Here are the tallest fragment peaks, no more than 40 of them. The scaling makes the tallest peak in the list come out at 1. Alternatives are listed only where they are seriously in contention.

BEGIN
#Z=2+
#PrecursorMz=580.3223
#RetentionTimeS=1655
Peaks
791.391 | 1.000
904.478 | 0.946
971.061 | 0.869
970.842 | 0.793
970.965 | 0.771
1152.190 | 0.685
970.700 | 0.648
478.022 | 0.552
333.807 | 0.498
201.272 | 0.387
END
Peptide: AAILNHFFAR
Confidence: 60%
Next best: anything else 40%
Precursor neutral mass: 1158.630 Da
Fragment ions: y6 (791.391); y7 (904.478)

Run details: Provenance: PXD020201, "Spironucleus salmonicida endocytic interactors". Source species: Spironucleus salmonicida. The study looks at the endocytic system of Giardia lamblia and related metamonads, including clathrin heavy chain (CHC) and light chain across lineages. For Spironucleus salmonicida, HA-tagged CHC interactors were identified by native (non-cross-linked) co-immunoprecipitation, with co-IPs from non-transgenic wild-type parasites as controls. Sample details: extract: native anti-HA co-immunoprecipitation eluate. The digest was prepared with trypsin. Instrument used: Orbitrap Fusion Lumos.